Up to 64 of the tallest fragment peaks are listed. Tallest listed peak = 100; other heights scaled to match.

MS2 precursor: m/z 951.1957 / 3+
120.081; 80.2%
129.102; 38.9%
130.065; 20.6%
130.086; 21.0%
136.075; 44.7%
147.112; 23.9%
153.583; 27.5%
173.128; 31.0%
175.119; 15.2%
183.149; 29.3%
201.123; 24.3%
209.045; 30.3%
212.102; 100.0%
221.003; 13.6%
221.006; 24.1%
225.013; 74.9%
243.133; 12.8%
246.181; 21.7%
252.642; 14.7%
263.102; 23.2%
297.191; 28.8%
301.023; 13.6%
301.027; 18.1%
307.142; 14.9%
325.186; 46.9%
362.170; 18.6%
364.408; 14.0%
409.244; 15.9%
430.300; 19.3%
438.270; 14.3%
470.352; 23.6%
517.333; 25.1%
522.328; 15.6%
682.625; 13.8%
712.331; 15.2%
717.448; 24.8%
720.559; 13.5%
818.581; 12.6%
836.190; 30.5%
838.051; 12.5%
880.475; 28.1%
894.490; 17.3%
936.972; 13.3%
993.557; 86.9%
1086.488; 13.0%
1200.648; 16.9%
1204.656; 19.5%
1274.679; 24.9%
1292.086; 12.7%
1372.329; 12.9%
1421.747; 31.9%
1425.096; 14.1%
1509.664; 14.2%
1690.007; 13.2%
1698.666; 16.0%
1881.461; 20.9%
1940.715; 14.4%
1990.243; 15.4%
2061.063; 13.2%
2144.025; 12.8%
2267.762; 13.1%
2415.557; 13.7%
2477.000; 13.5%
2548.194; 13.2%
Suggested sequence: IPPTISLDGVPNILFGEEELSISALVK
Chance of being right: 0.90
PTMs: none
Chemical formula: C131H215N29O41
Monoisotopic mass: 2850.5630 Da
Error: +0.8 ppm
Matched intensity: 36%
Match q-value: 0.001
Order taken from the database: I1-T4, S6-G9, P11-N12, G16-L20, S21-I22, A24-L25
Marked peaks: 993.56 (b10), 120.08 (immonium F), 325.19 (int(PNI)), 129.10 (y1-H2O), 1421.75 (y13), 183.15 (a2), 517.33 (y5), 1274.68 (y12), 717.45 (y7), 147.11 (y1), 246.18 (y2), 130.09 (y1-NH3), 1204.66 (b12), 430.30 (y4), 894.49 (b9), 409.24 (b4), 522.33 (b5), 438.27 (int(PNIL))

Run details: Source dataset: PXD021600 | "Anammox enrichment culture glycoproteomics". Organisms in this study: Candidatus Kuenenia stuttgartensis and Candidatus Brocadia sapporoensis. Conditions of this sample: material: enrichment culture biomass. Proteins were cut into peptides with trypsin. The mass spectrometer used was Q Exactive, with HCD as the fragmentation method.